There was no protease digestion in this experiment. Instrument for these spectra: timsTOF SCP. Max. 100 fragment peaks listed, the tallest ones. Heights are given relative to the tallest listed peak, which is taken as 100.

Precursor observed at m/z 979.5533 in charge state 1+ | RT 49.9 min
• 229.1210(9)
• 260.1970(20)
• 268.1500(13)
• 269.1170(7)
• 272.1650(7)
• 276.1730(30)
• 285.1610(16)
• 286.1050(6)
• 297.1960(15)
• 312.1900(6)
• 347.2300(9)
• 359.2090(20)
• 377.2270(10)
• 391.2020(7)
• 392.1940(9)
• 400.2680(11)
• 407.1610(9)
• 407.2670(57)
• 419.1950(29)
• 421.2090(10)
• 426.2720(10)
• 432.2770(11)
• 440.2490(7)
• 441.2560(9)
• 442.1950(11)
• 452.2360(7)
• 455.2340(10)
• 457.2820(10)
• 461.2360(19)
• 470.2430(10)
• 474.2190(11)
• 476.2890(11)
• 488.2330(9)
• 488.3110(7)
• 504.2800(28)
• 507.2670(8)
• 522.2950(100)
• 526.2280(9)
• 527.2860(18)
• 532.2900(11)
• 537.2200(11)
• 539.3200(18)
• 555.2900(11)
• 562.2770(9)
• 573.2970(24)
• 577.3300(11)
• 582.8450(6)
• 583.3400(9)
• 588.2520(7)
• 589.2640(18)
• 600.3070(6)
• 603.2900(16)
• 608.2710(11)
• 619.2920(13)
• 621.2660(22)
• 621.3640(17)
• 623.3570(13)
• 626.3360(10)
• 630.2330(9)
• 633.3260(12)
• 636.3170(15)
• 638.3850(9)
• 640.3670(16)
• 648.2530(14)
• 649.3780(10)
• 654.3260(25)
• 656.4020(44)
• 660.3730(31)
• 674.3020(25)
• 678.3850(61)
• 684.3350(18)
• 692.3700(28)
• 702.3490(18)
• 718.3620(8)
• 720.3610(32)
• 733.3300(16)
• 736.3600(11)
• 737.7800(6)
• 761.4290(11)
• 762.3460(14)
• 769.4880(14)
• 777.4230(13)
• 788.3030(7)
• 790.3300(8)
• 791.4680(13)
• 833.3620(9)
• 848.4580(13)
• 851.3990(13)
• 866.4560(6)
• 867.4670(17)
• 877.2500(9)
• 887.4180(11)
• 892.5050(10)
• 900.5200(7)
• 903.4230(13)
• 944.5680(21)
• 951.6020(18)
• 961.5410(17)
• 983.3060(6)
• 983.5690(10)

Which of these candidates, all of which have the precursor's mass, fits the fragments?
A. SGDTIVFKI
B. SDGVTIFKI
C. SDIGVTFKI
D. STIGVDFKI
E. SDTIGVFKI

D fits best. The number of matched b and y ions is 7 for A, 6 for B, 6 for C, 9 for D and 7 for E.

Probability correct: 99%
Marked peaks: 260.1970: y(2), 272.1650: internal TIG, 391.2020: internal DFK, 407.2670: y(3), 419.1950: internal GVDF, 440.2490: b(5)-H2O, 504.2800: y(4)-H2O, 522.2950: y(4), 573.2970: b(6), 621.3640: y(5), 660.3730: y(6)-H2O, 678.3850: y(6), 692.3700: a(7), 702.3490: b(7)-H2O, 720.3610: b(7), 791.4680: y(7), 848.4580: b(8), 961.5410: precursor-H2O